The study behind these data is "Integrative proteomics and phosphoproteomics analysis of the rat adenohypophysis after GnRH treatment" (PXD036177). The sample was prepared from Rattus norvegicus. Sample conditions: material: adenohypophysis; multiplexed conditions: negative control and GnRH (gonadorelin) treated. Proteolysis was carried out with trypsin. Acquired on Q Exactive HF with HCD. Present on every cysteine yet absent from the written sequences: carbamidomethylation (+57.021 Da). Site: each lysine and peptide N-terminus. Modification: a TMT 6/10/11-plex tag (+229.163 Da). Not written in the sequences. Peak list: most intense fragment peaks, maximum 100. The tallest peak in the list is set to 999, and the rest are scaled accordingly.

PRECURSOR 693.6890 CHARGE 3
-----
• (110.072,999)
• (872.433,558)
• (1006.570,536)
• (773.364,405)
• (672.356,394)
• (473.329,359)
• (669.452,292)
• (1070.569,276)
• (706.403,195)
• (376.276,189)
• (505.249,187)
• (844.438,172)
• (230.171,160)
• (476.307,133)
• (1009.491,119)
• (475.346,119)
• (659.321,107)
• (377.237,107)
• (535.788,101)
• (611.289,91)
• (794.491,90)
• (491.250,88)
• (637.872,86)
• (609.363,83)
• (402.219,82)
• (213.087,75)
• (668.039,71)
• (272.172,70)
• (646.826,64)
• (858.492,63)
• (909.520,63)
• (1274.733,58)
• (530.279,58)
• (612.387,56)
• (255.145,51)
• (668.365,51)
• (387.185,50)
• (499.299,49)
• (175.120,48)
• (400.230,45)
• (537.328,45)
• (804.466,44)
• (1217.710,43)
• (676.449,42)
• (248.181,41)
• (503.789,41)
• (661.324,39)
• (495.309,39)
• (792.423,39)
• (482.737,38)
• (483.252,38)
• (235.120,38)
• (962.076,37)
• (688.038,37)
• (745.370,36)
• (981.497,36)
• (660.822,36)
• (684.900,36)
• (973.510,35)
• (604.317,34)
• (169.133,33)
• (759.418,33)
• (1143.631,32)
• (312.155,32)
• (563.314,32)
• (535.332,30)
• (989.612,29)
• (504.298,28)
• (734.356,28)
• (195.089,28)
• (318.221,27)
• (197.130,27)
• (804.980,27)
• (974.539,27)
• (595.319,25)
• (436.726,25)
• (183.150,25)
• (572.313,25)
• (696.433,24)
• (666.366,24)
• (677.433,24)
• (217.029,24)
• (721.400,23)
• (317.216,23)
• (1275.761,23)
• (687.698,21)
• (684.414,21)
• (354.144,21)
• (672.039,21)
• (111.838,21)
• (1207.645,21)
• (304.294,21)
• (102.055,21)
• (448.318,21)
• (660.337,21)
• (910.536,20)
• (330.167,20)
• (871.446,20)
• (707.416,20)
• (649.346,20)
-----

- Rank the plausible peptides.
  GDQENVHPDVM(ox)LVQPR
Assignment confidence: 99%

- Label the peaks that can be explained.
  102.055 → E immonium
110.072 → H immonium
175.120 → y1+
213.087 → int. PD
230.171 → whole tag
235.120 → int. HP
255.145 → y2-NH3+
272.172 → y2+
312.155 → int. PDV
400.230 → y3+
402.219 → b2+
499.299 → y4+
503.789 → y9-CH4SO++
505.249 → b7++
530.279 → b3+
535.788 → y9++
604.317 → y10++
611.289 → b9++
612.387 → y5+
659.321 → b4+
660.822 → b10++
661.324 → b10++ iso1
672.356 → parent-CH4SO+++
745.370 → a5+
759.418 → y6+
773.364 → b5+
794.491 → y7-CH4SO+
844.438 → a6+
858.492 → y7+
872.433 → b6+
909.520 → y8-CH4SO+
973.510 → y8+
981.497 → a7+
1006.570 → y9-CH4SO+
1009.491 → b7+
1070.569 → y9+
1143.631 → y10-CH4SO+

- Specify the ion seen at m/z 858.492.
  m/z 858.492 represents y7+, namely the last 7 residues (VMLVQPR), charge 1+.

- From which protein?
  Importin subunit beta-1 (Kpnb1, P52296), residues 777 to 792.

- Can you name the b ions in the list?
  b2, b3, b4, b5, b6, b7, b9 and b10.

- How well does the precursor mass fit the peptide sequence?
  We calculate m/z 693.6879, so the error is +1.6 ppm.